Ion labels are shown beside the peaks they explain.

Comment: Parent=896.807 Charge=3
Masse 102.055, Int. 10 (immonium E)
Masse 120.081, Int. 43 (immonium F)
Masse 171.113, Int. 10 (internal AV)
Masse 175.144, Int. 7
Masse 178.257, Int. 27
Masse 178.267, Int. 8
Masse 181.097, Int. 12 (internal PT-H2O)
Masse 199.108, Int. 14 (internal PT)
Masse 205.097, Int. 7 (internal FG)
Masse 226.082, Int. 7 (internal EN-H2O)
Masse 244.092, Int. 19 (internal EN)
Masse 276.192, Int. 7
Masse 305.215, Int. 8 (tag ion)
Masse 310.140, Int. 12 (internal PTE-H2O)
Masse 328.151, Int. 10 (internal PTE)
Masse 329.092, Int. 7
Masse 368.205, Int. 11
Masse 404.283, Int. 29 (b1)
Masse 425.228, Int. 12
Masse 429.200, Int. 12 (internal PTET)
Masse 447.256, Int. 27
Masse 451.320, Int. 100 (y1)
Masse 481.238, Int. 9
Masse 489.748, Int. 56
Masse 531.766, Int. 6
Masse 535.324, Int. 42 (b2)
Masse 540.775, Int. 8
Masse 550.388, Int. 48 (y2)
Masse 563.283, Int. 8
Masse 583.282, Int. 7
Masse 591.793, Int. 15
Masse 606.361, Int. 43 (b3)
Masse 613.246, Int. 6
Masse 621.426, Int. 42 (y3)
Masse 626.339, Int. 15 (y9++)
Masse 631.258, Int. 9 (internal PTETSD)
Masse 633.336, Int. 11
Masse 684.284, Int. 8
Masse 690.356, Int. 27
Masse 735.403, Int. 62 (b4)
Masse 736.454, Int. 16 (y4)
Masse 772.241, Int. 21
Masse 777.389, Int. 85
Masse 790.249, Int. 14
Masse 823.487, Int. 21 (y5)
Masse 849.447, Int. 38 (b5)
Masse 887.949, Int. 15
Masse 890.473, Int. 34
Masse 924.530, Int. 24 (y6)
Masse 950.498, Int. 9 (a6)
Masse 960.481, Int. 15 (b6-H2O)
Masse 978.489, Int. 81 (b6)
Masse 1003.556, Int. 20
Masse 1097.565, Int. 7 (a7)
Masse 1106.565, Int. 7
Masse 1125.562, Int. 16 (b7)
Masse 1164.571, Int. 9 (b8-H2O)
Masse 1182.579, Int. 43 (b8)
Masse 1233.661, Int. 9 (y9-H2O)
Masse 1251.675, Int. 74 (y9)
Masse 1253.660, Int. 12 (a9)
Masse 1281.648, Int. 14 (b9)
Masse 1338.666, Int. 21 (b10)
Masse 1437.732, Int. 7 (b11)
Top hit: (tmtpro)-VMAENEFGVGVPTETSDAVK(tmtpro) [very high]
Modifications: a TMTpro tag on the N-terminus and a TMTpro tag on K20; Monoisotopic mass: 2687.3973 Da; Explained intensity: 68%; Bonds covered: 17 of 19; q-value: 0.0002; Source protein: Titin (Ttn, A2ASS6); Protein positions: 25978-25997; Neutral mass: 2687.399 Da

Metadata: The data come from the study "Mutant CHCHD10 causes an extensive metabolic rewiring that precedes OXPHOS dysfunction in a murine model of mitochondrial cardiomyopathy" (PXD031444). Organism of origin: Mus musculus. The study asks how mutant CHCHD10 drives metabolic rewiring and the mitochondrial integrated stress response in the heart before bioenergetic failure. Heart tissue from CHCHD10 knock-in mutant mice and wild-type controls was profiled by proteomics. Conditions of this sample: material: heart. Proteins were proteolysed with trypsin. The fragmentation method was HCD, and the measurements were made on Orbitrap Fusion Lumos.